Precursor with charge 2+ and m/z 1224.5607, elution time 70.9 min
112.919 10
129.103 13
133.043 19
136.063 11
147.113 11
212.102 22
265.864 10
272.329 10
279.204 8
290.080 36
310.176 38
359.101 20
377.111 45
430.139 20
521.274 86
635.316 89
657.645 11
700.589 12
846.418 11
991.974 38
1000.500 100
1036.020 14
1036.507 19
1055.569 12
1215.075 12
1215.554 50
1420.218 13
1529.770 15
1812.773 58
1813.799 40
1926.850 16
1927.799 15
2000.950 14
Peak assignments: 129.103 = y1-H2O, 133.043 = a1, 147.113 = y1, 212.102 = internal NP, 290.080 = b2, 310.176 = y2, 359.101 = b3-H2O, 377.111 = b3, 430.139 = b4-H2O, 521.274 = y4, 635.316 = y5, 991.974 = y17-NH3++, 1000.500 = y17++, 1036.020 = y18++, 1215.075 = prec-H2O++, 1215.554 = prec-NH3++, 1529.770 = y12, 1926.850 = b17
Candidates, best first:
1. C(cam)ESAPGC(cam)GVWQRPVIDNPNYK isolated at M+1 (moderate)
2. C(cam)ESAPGC(cam)GVWQ(deam)RPVIDNPNYK (very low)
The 1 Da shift has two readings: isotope or deamidation.

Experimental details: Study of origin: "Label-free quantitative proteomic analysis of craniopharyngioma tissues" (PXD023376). The sample was taken from Homo sapiens. Conditions of this sample: material: tumor tissue; clinical group: adamantinomatous craniopharyngioma. Cleaved with trypsin. Mass spectrometer: Q Exactive Plus. Fragmentation method: HCD.